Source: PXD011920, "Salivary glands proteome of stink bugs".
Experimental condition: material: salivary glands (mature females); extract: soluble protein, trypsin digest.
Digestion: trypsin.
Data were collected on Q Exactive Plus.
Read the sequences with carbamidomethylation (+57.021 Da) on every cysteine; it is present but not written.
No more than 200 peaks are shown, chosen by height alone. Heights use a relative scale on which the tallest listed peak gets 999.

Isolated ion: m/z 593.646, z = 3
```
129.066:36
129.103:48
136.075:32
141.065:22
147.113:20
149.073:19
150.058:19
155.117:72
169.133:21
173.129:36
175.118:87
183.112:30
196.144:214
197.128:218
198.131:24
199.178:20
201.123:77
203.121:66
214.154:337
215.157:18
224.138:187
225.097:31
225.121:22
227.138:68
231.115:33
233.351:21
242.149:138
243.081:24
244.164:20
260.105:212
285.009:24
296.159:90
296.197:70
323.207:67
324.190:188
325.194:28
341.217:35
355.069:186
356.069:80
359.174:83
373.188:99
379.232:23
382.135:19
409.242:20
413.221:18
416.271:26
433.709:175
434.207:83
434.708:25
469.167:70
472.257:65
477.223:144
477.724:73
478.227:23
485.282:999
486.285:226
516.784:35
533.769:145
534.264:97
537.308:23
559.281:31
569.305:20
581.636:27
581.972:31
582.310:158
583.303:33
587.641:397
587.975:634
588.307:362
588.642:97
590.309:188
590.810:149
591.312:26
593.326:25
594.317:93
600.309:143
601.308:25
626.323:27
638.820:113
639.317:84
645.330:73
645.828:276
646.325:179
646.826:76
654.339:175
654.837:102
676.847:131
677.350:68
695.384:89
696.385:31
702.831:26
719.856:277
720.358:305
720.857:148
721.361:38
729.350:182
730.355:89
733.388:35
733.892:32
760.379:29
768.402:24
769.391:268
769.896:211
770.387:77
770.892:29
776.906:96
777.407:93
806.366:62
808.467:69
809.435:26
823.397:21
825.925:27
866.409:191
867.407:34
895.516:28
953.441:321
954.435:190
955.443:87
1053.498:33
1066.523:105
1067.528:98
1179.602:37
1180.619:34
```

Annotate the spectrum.
173.129 internal LS-CO
175.118 y1
183.112 internal LS-H2O
201.123 internal LS
203.121 internal VM-CO
214.154 a2
215.157 a2 13C
224.138 b2-H2O
225.097 internal SH
225.121 b2-NH3
231.115 internal VM
242.149 b2
260.105 internal MQ
323.207 b3-H2O
324.190 b3-NH3
325.194 b3-NH3 13C
341.217 b3
359.174 internal VMQ
373.188 internal MQL
382.135 internal HED
433.709 y7(2+)
434.207 y7(2+) 13C
434.708 y7(2+) 13C2
469.167 internal SHED
472.257 b4
477.223 y8(2+)
477.724 y8(2+) 13C
478.227 y8(2+) 13C2
485.282 y4
486.285 y4 13C
516.784 b9-H2O(2+)
533.769 y9(2+)
582.310 b5-H2O
587.641 prec-H2O(3+)
587.975 prec-H2O(3+) 13C
588.307 prec-H2O(3+) 13C2
588.642 prec-H2O(3+) 13C3
590.309 b10(2+)
590.810 b10(2+) 13C
591.312 b10(2+) 13C2
600.309 b5
601.308 b5 13C
638.820 b11-H2O(2+)
639.317 b11-H2O(2+) 13C
645.330 y11-H2O(2+)
645.828 y11-NH3(2+)
646.325 y11-NH3(2+) 13C
646.826 y11-NH3(2+) 13C2
654.339 y11(2+)
654.837 y11(2+) 13C
695.384 b6-H2O
696.385 b6-H2O 13C
719.856 y12(2+)
720.358 y12(2+) 13C
720.857 y12(2+) 13C2
721.361 y12(2+) 13C3
729.350 y6
730.355 y6 13C
760.379 y13-H2O(2+)
769.391 y13(2+)
769.896 y13(2+) 13C
808.467 b7-H2O
825.925 y14(2+)
866.409 y7
867.407 y7 13C
953.441 y8
1066.523 y9
1067.528 y9 13C

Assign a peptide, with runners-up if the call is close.
QLVMQLLSHEDPNVR
P(correct): 0.99

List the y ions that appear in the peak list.
y1, y4, y6, y7, y8, y9, y11, y12, y13 and y14.

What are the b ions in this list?
b2, b3, b4, b5 and b10.

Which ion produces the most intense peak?
At m/z 485.282: y4, corresponding to the last 4 residues (PNVR), charge 1+.